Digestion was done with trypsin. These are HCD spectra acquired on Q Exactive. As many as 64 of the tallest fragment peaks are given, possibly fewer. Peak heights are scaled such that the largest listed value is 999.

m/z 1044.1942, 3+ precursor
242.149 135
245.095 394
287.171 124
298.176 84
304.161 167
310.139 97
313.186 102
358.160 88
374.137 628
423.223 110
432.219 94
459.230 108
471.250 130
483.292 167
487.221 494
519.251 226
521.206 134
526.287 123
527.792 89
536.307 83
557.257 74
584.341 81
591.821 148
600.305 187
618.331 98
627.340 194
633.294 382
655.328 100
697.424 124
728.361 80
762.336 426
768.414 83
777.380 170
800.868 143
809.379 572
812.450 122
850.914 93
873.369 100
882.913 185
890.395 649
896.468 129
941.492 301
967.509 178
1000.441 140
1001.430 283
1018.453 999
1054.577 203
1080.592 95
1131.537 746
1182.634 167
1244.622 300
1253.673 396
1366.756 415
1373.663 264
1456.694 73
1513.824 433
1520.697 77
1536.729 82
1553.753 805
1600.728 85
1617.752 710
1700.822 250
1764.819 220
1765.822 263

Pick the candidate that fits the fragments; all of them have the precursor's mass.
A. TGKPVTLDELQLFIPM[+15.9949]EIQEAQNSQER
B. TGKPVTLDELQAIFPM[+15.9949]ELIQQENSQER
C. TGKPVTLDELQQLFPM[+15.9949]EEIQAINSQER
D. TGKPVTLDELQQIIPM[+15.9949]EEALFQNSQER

Candidate B.

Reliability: 99%
Assigned peaks: 242.15 is b5++, 245.10 is internal PM[+15.9949], 287.17 is b3, 298.18 is internal PVT, 304.16 is y2, 313.19 is internal LQA, 358.16 is internal LDE, 374.14 is internal PM[+15.9949]E, 432.22 is y3, 471.25 is b9++, 483.29 is b5, 487.22 is internal PM[+15.9949]EL, 519.25 is y4, 521.21 is internal FPM[+15.9949]E, 526.29 is internal PVTLD, 527.79 is b10++, 584.34 is b6, 591.82 is b11++, 600.31 is internal PM[+15.9949]ELI, 618.33 is b12-H2O++, 627.34 is b12++, 633.29 is y5, 655.33 is internal PVTLDE, 697.42 is b7, 728.36 is internal PM[+15.9949]ELIQ, 762.34 is y6, 777.38 is y13-CH4SO++, 800.87 is y13-NH3++, 809.38 is y13++, 812.45 is b8, 850.91 is y14-CH4SO++, 873.37 is y7-NH3, 882.91 is y14++, 890.40 is y7, 941.49 is b9, 1000.44 is y8-H2O, 1001.43 is y8-NH3, 1018.45 is y8, 1054.58 is b10, 1131.54 is y9, 1182.63 is b11, 1244.62 is y10, 1253.67 is b12, 1366.76 is b13, 1373.66 is y11, 1456.69 is y12-CH4SO, 1513.82 is b14, 1520.70 is y12, 1553.75 is y13-CH4SO, 1600.73 is y13-NH3, 1617.75 is y13, 1700.82 is y14-CH4SO, 1764.82 is y14, 1765.82 is y14 isotope